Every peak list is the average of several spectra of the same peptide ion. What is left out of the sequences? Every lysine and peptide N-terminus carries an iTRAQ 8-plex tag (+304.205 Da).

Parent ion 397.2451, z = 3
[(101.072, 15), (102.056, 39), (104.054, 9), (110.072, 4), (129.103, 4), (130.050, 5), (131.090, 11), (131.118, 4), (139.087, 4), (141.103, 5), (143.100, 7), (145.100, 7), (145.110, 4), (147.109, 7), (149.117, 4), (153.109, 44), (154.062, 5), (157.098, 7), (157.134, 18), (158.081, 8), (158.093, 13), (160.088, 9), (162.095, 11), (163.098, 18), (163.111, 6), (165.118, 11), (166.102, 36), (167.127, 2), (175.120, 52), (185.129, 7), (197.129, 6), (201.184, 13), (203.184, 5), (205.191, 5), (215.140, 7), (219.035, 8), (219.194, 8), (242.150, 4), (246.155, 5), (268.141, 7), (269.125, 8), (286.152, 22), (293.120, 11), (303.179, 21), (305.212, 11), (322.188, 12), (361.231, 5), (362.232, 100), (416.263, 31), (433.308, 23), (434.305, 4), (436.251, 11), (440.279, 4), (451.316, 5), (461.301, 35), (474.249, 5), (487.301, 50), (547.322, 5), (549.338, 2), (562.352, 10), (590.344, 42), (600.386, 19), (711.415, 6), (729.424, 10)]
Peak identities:
175.120  y1
303.179  y2
416.263  y3
487.301  y4
600.386  y5
729.424  y6
362.232  b1
461.301  b2
590.344  b3
158.093  y1-NH3
286.152  y2-NH3
711.415  y6-H2O
433.308  a2
562.352  a3
157.134  int(LA-CO)
185.129  int(LA)
242.150  int(IQ)
101.072  imm. Q
102.056  imm. E
305.212  intact tag
434.305  a2 isotope
Best hit: GVELAIQR - 99%
Molecular formula: C45[13C]7H92N15[15N]O15
Theoretical neutral mass: 1188.7133 Da
Share of listed intensity explained: 59%
Bond coverage: 7 of 7
From protein: Mannonate dehydratase (uxuA, P24215)
Organism: Escherichia coli

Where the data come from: Organism(s): Escherichia coli. Fragmentation by HCD.